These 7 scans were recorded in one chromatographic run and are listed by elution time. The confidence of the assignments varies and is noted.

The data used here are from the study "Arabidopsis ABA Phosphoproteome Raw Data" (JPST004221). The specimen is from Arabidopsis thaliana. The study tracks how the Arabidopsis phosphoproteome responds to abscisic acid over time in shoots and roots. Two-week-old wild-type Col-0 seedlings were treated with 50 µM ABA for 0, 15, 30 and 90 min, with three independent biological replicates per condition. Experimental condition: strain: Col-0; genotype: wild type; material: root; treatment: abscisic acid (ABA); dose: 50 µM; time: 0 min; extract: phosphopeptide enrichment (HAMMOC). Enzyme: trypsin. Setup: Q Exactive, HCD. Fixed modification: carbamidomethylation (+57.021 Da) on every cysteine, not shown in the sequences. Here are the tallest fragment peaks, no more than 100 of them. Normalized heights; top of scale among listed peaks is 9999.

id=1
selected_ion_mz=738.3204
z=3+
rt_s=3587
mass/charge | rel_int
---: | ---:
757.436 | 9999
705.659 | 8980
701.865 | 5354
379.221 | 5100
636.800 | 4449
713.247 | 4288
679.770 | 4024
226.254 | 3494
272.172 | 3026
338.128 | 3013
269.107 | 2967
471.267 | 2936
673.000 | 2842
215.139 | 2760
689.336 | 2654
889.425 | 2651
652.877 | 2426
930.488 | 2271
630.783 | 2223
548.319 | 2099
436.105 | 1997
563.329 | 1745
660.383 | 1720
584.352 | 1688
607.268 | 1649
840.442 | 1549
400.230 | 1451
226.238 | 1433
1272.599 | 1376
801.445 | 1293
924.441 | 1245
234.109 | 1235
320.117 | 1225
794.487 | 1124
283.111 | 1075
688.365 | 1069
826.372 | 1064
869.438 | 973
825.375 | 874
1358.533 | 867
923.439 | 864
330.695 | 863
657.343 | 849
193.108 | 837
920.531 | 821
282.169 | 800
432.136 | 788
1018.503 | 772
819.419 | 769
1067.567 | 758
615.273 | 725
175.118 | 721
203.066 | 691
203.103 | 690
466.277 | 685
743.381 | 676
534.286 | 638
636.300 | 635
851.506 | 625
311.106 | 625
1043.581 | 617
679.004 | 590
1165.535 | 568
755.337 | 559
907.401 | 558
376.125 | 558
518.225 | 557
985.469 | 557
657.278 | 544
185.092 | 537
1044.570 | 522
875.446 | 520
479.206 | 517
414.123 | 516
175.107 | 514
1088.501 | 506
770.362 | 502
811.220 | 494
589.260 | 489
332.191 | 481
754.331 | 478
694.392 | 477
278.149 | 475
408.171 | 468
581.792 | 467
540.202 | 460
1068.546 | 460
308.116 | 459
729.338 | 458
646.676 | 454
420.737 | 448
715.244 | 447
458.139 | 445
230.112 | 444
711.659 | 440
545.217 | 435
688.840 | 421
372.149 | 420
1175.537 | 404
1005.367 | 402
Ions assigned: y1 at 175.118 | y2 at 272.172 | y4 at 466.277 | y5 at 563.329 | y5 2+ at 282.169 | y6 at 660.383 | y6 2+ at 330.695 | y7 at 757.436 | y7 2+ at 379.221 | y13 2+ at 701.865 | y16 2+ at 889.425 | b2 at 269.107 | b3 at 436.105 | b6 at 811.220 | y8-H3PO4 2+ at 420.737 | y13-H3PO4 2+ at 652.877 | y14-H3PO4 2+ at 743.381 | y16-H3PO4 2+ at 840.442 | b3-H3PO4 at 338.128 | b6-H3PO4 at 713.247 | b9-H3PO4 2+ at 518.225 | b11-H3PO4 2+ at 589.260 | b12-H3PO4 at 1358.533 | b12-H3PO4 2+ at 679.770 | precursor-H3PO4 3+ at 705.659 | internal PPT[Phospho] at 376.125
First choice: HMS[Phospho]PPT[Phospho]PPKAAT[Phospho]PPPPPPR (0.99)
Molecular formula: C90H144N25O32P3S; Error: +2.3 ppm; Intensity explained: 48%; From protein: Putative extensin (At2g46630, Q9ZNU3); Residues: 100-118

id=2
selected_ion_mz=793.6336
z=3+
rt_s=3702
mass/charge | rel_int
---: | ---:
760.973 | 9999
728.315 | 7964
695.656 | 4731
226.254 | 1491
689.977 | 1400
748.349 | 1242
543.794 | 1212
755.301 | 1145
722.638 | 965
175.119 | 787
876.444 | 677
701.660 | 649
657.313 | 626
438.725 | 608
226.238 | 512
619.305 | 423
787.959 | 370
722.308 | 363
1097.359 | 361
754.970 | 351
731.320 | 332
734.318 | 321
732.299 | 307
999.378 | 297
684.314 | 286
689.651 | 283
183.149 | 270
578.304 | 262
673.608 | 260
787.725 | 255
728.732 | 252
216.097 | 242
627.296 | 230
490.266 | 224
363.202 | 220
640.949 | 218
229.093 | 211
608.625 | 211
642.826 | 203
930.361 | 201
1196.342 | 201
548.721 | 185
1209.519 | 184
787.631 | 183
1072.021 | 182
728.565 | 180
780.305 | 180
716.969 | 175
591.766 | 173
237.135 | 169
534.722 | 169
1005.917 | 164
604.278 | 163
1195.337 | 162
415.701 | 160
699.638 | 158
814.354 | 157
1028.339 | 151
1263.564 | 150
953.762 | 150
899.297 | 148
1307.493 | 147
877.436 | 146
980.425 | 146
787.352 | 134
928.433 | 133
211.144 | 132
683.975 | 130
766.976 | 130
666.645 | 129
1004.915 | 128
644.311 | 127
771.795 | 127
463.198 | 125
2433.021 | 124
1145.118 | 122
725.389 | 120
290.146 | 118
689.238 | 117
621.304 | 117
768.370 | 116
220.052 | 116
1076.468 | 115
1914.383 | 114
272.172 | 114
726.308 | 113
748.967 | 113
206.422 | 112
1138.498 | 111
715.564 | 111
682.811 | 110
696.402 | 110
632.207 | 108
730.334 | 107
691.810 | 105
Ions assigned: y1 at 175.119 | y2 at 290.146 | y4 at 490.266 | y5 at 619.305 | y6 at 748.349 | y7 at 876.444 | y7 2+ at 438.725 | y9 2+ at 543.794 | y10 2+ at 627.296 | y11 2+ at 691.810 | y6-H2O at 730.334 | y6-NH3 at 731.320 | y10-H3PO4 2+ at 578.304 | y11-H3PO4 2+ at 642.826 | y11-H2O 2+ at 682.811 | b6-H3PO4 at 732.299 | b7-H3PO4 at 899.297 | b8-H3PO4 at 1028.339 | b9-H3PO4 at 1195.337 | precursor-H3PO4 3+ at 760.973 | precursor-H2O 3+ at 787.631 | precursor-NH3 3+ at 787.959 | b9-H3PO4 iso1 at 1196.342
First choice: DFS[Phospho]REDS[Phospho]ES[Phospho]PIKEESLDR (0.85)
Molecular formula: C88H142N25O46P3; Error: +1.5 ppm; Intensity explained: 37%

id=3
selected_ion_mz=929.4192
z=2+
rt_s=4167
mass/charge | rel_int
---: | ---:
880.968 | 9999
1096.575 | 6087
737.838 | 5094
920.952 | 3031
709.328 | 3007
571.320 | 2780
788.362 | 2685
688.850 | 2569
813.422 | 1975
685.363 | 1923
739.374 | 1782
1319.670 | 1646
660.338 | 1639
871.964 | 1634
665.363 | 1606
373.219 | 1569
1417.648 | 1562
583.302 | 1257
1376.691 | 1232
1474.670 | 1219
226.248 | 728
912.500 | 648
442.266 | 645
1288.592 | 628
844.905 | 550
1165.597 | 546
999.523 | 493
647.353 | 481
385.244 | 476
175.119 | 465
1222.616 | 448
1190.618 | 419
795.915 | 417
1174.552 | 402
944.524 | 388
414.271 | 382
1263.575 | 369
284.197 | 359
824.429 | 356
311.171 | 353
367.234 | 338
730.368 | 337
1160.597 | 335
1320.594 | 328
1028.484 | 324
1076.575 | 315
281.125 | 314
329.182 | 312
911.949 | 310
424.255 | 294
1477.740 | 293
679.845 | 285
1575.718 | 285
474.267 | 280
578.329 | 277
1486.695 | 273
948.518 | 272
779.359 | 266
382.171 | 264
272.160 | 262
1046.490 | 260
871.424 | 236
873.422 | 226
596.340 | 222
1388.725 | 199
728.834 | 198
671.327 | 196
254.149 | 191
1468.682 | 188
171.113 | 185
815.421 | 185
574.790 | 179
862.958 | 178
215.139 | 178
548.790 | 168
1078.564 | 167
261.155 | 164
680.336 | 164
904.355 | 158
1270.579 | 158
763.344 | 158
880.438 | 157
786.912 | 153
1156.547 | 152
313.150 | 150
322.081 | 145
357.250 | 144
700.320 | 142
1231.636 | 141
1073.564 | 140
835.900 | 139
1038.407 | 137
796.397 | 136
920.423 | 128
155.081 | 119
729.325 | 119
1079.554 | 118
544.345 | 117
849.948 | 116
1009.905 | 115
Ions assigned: y2 at 261.155 | y5 at 544.345 | y9 at 944.524 | y10 at 1073.564 | y11 at 1160.597 | y12 at 1231.636 | y17-H3PO4 2+ at 844.905 | b2-H2O at 155.081 | b4-H3PO4 at 313.150
First choice: ATAS[Phospho]SEASEGPVM[Oxidation]GLINK (0.45) or ATASS[Phospho]EASEGPVM[Oxidation]GLINK (0.35) or AT[Phospho]ASSEASEGPVM[Oxidation]GLINK (0.10)

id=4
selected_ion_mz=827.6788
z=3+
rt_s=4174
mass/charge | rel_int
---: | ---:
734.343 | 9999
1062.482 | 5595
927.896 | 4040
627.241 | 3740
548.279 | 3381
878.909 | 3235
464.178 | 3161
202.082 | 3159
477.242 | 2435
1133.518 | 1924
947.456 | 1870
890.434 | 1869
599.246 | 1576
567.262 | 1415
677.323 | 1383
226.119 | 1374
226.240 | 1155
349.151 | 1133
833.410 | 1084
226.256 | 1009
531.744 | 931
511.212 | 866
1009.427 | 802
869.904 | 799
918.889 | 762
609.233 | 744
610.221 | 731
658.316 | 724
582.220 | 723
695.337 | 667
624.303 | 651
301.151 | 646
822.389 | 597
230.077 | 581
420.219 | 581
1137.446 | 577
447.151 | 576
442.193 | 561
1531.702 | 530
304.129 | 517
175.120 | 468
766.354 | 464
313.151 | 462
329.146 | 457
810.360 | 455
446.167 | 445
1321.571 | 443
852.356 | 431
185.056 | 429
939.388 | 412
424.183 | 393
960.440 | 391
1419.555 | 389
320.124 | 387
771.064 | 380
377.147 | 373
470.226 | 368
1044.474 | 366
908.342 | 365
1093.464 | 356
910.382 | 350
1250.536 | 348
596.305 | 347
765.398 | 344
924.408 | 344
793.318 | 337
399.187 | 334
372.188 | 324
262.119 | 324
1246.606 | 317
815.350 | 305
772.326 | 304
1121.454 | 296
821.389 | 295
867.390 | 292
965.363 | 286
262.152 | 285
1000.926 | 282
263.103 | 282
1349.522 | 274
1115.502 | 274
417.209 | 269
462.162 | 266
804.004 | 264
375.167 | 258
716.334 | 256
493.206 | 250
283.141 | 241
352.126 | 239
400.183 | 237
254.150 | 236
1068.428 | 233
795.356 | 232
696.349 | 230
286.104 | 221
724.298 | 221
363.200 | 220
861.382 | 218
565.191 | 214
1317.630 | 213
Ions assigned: y1 at 175.120 | y2 at 262.152 | y3 at 363.200 | y4 at 420.219 | y5 at 477.242 | y6 at 548.279 | y7 at 677.323 | y8 at 734.343 | y9 at 833.410 | y9 2+ at 417.209 | y10 at 890.434 | y11 at 947.456 | y12 at 1062.482 | y12 2+ at 531.744 | y13 at 1133.518 | y13 2+ at 567.262 | y14 at 1246.606 | y17 2+ at 815.350 | y19 2+ at 927.896 | y20 2+ at 1009.427 | b2 at 202.082 | b3 at 349.151 | b4 at 464.178 | b5 at 627.241 | b6 at 724.298 | b7 at 852.356 | b8 at 939.388 | b9 at 1068.428 | b12 at 1419.555 | y8-H2O at 716.334 | y12-H2O at 1044.474 | y13-H2O at 1115.502 | y15-H3PO4 2+ at 658.316 | y17-H3PO4 at 1531.702 | y17-H3PO4 2+ at 766.354 | y19-H3PO4 2+ at 878.909 | y19-H2O 2+ at 918.889 | y20-H3PO4 2+ at 960.440 | y20-NH3 2+ at 1000.926 | b2-NH3 at 185.056 | b4-H2O at 446.167 | b4-NH3 at 447.151 | b5-H2O at 609.233 | b5-NH3 at 610.221 | b10-H3PO4 at 1137.446 | b11-H3PO4 at 1250.536 | b12-H3PO4 at 1321.571 | a5 at 599.246 | internal PQ at 226.119 | internal N[Deamidated]GG at 230.077 | internal NF at 262.119 | internal FD at 263.103 | internal PQS at 313.151 | internal N[Deamidated]GGV at 329.146 | internal S[Phospho]LA at 352.126 | internal NFD at 377.147 | internal PQSE at 442.193
First choice: SNFDYPQSES[Phospho]LAN[Deamidated]GGVGEAGGTSR (0.90)
Molecular formula: C99H150N29O44P; Error: +0.7 ppm; Intensity explained: 80%

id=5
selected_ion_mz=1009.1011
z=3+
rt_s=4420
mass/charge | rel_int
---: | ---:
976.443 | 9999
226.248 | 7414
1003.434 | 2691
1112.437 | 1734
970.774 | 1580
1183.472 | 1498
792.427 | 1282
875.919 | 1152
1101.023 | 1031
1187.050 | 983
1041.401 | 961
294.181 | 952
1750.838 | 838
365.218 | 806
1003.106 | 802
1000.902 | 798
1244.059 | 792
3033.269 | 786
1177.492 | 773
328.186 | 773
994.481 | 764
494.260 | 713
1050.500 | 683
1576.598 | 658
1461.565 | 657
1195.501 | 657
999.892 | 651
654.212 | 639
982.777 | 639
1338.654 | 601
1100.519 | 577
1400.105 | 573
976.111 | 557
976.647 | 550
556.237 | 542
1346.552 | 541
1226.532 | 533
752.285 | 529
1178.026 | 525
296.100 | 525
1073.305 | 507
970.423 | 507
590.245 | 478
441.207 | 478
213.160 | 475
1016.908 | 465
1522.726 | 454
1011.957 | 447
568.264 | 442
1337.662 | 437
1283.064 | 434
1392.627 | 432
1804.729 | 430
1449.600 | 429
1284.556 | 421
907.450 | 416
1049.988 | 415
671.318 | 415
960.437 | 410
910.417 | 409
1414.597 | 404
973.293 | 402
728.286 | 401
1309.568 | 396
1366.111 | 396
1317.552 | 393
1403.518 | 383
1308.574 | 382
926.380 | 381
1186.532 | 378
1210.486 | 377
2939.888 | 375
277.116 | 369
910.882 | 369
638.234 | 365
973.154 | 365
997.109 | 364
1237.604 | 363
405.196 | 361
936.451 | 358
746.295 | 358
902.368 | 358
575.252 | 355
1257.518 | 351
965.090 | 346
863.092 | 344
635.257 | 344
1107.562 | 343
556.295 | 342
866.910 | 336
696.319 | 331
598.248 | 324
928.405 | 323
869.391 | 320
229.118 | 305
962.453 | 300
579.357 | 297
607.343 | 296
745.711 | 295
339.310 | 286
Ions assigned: y2 at 294.181 | y3 at 365.218 | y4 at 494.260 | y5 at 607.343 | y7 at 792.427 | y8 at 907.450 | y9 at 994.481 | y10 at 1107.562 | y12 at 1337.662 | y14 at 1522.726 | y16 at 1750.838 | y16 2+ at 875.919 | y19 2+ at 1049.988 | y20 2+ at 1100.519 | y22 2+ at 1186.532 | y23 2+ at 1244.059 | y24 2+ at 1308.574 | b2 at 296.100 | b5 at 654.212 | b11 2+ at 638.234 | b13 2+ at 752.285 | y16-H2O 2+ at 866.910 | y22-NH3 2+ at 1178.026 | y26-H3PO4 2+ at 1400.105 | b4-H3PO4 at 441.207 | b5-H3PO4 at 556.237 | b7-H3PO4 at 728.286 | b9-H3PO4 at 926.380 | b11-H3PO4 at 1177.492 | b17-H3PO4 2+ at 910.882 | b23-H2O 2+ at 1257.518 | precursor-H3PO4 3+ at 976.443 | y20 2+ iso1 at 1101.023 | y12 iso1 at 1338.654
First choice: KS[Phospho]NEN[Deamidated]GDTPNHPMGQTELSDGQLEAFK (0.90)
Molecular formula: C122H190N35O51PS; Error: +0.2 ppm; Intensity explained: 40%

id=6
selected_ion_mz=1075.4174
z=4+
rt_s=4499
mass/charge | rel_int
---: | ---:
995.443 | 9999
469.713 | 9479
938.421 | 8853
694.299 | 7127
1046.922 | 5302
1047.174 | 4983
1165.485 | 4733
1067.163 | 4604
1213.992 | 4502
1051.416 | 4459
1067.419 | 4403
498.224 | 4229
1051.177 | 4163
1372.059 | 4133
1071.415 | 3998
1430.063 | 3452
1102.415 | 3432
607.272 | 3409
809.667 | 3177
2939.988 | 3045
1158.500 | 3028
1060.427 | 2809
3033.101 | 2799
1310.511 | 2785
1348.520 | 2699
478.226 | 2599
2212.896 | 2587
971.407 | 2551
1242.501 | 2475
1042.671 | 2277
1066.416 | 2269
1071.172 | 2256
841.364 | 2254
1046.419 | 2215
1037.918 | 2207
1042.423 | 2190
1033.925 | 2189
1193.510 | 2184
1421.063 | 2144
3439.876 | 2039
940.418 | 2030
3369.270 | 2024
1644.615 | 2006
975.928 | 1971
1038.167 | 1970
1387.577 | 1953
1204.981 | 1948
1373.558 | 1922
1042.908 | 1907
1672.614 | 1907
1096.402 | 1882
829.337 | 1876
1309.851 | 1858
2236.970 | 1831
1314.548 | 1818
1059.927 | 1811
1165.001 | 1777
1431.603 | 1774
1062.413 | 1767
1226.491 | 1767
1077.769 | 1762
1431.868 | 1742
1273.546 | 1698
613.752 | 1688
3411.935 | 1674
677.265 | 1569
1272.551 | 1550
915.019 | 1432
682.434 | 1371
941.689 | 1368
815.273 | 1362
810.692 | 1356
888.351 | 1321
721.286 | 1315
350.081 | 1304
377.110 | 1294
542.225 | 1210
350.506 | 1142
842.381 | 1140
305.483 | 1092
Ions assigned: y4 at 478.226 | y5 at 607.272 | y6 at 694.299 | y7 at 841.364 | y8 at 938.421 | y8 2+ at 469.713 | y9 at 995.443 | y9 2+ at 498.224 | y10 at 1158.500 | y11 at 1272.551 | y12 at 1387.577 | y17 2+ at 975.928 | y21 2+ at 1213.992 | y21 3+ at 809.667 | y22 2+ at 1242.501 | y24 2+ at 1314.548 | y25 2+ at 1372.059 | y25 3+ at 915.019 | y36 3+ at 1309.851 | b13 2+ at 721.286 | y6-NH3 at 677.265 | y21-H3PO4 2+ at 1165.001 | y21-H2O 2+ at 1204.981 | y22-H3PO4 2+ at 1193.510 | y26-NH3 2+ at 1421.063 | b9-H3PO4 at 971.407 | b21-H3PO4 2+ at 1042.423 | b31-NH3 2+ at 1672.614 | precursor-NH3 4+ at 1071.172 | precursor-NH3 4+ iso1 at 1071.415 | y11 iso1 at 1273.546
First choice: EQNS[Phospho]SGEKEN[Deamidated]GTVDDGSGPPDS[Phospho]PTHVEDNYGPFSETSDR (0.75) or EQNS[Phospho]SGEKENGTVDDGSGPPDS[Phospho]PTHVEDNYGPFSETSDR isolated at M+1 (0.05)

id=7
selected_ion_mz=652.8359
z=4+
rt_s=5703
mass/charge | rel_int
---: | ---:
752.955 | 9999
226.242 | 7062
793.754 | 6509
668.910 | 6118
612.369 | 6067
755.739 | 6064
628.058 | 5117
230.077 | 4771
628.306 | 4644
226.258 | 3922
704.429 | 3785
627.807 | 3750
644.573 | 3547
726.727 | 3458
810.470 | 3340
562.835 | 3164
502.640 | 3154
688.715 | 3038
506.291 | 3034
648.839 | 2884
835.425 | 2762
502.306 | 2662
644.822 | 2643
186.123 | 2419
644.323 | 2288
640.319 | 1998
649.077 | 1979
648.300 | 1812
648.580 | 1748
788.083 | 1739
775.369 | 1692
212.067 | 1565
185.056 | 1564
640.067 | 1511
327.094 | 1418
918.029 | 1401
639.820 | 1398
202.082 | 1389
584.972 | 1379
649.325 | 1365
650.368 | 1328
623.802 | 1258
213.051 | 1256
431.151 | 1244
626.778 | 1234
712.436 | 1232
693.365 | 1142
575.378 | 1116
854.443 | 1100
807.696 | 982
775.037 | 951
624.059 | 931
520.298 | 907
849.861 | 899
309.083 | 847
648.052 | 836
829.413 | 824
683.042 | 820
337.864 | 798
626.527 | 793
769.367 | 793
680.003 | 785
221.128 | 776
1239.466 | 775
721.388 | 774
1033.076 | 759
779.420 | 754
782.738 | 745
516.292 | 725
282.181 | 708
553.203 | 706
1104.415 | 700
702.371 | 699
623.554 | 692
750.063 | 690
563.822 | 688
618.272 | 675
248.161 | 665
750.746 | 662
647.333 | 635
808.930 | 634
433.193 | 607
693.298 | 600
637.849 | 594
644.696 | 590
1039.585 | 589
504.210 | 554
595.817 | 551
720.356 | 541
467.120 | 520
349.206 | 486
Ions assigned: y4 at 516.292 | y8 2+ at 506.291 | y8 3+ at 337.864 | y9 2+ at 562.835 | y10 2+ at 612.369 | y11 2+ at 668.910 | y12 2+ at 704.429 | y13 2+ at 752.955 | y13 3+ at 502.306 | y14 2+ at 810.470 | y16 2+ at 918.029 | y18 3+ at 688.715 | y19 3+ at 726.727 | y20 3+ at 755.739 | y21 3+ at 793.754 | b2 at 230.077 | b4 at 431.151 | b10 at 1104.415 | b13 2+ at 693.298 | y5-NH3 at 628.306 | b2-H2O at 212.067 | b2-NH3 at 213.051 | b3-NH3 at 327.094 | a2 at 202.082 | precursor-NH3 4+ at 648.580 | internal PAL at 282.181 | y13 3+ iso1 at 502.640
First choice: DNNSNNN[Deamidated]SKDPALVIPLREPIMR (0.30) or DNNSN[Deamidated]NNSKDPALVIPLREPIMR (0.25) or DNNSNN[Deamidated]NSKDPALVIPLREPIMR (0.25) or DNN[Deamidated]SNNNSKDPALVIPLREPIMR (0.10)